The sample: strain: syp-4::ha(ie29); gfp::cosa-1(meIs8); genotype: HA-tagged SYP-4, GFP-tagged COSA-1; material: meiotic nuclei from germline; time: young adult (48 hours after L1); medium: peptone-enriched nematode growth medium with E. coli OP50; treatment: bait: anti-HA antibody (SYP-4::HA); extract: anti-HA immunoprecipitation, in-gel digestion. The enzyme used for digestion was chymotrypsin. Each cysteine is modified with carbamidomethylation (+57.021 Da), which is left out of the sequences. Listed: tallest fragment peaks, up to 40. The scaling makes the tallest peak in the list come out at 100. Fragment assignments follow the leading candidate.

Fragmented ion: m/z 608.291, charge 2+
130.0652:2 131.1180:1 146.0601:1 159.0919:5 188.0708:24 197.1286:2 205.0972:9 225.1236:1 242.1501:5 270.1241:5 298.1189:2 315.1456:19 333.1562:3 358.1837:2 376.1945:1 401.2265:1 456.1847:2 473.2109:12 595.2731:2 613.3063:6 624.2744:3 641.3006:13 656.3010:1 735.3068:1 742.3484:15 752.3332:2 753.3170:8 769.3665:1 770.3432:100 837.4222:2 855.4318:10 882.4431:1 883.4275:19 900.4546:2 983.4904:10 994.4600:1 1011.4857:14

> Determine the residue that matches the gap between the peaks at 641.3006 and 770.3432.
Difference 129.0426, in line with glutamate (E) (residue mass 129.0426).

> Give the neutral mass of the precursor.
Applying (m/z − 1.00728) × 2 yields 1214.567 Da.

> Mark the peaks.
205.0972 -> y1 +W | 333.1562 -> y2 +Q | 358.1837 -> b3 +NSR | 473.2109 -> b4 +D | 641.3006 -> b6 +PA | 770.3432 -> b7 +E | 883.4275 -> b8 +I | 1011.4857 -> b9 +Q | 315.1456 -> y2-H2O | 456.1847 -> b4-NH3 | 624.2744 -> b6-NH3 | 752.3332 -> b7-H2O | 753.3170 -> b7-NH3 | 994.4600 -> b9-NH3 | 613.3063 -> a6 | 742.3484 -> a7 | 855.4318 -> a8 | 983.4904 -> a9 | 242.1501 -> int. IQ | 159.0919 -> imm W

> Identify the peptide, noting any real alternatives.
NSRDPAEIQW
Reliability: very strong, 99%

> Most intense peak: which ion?
The peak at m/z 770.3432 belongs to b7, i.e. the first 7 residues (NSRDPAE), charge 1+.

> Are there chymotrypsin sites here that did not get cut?
Zero missed sites.

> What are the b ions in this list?
b3, b4, b6, b7, b8 and b9.